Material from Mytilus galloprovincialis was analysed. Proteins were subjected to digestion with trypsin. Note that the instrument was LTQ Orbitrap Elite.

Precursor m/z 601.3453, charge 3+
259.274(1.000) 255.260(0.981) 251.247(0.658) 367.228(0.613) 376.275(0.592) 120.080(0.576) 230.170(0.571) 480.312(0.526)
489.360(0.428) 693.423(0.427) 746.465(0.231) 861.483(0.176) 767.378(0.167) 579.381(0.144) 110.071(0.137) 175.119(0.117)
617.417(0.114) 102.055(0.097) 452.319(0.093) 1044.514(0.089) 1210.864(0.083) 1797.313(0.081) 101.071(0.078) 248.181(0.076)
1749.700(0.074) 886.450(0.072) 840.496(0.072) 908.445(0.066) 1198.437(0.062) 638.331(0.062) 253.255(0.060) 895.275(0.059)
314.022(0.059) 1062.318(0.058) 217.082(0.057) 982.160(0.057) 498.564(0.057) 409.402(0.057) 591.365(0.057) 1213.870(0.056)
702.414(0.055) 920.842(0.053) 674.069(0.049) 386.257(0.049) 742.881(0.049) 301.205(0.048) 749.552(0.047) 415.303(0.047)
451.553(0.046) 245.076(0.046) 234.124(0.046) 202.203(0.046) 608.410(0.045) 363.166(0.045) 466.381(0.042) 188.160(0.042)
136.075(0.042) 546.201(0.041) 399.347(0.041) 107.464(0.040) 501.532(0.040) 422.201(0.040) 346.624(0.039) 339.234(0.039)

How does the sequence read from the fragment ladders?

The precursor's neutral mass is 1801.014 Da, given m/z 601.3453 and charge 3+.

Stepping through the y ions from the C-terminus, beginning from water plus a proton (19.018):
y1 376.275: +357.257 = K(+229.16)
y2 489.360: +113.085 = L/I
y3 617.417: +128.057 = Q
y4 746.465: +129.048 = E
y5 861.483: +115.018 = D
Spacing between the final y ion and MH+: 940.54 = residues not identified by this step

b ladder from the N-terminus, baseline proton = 1.007:
b1 367.228: +366.221 = H with the terminal +229.16
b2 480.312: +113.084 = L/I
b3 579.381: +99.069 = V
b4 693.423: +114.042 = N
b5 840.496: +147.073 = F

b 840.496 plus y 861.483 differs from the neutral mass plus two protons by 101.05 = T

Match: [TMT6plex]-HIVNFTDEQLK[TMT6plex], calculated mass 1801.014 Da. Telling L from I takes more than these masses.

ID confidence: high, 99%
Fragment matches:
- y1, 376.275
- y2, 489.360
- y3, 617.417
- y4, 746.465
- y5, 861.483
- b1, 367.228
- b2, 480.312
- b3, 579.381
- b4, 693.423
- b5, 840.496
- a1, 339.234
- a2, 452.319
- int TD, 217.082
- int DE, 245.076
- int NFT, 363.166
- immonium Q, 101.071
- immonium E, 102.055
- immonium H, 110.071
- immonium F, 120.080
- whole tag, 230.170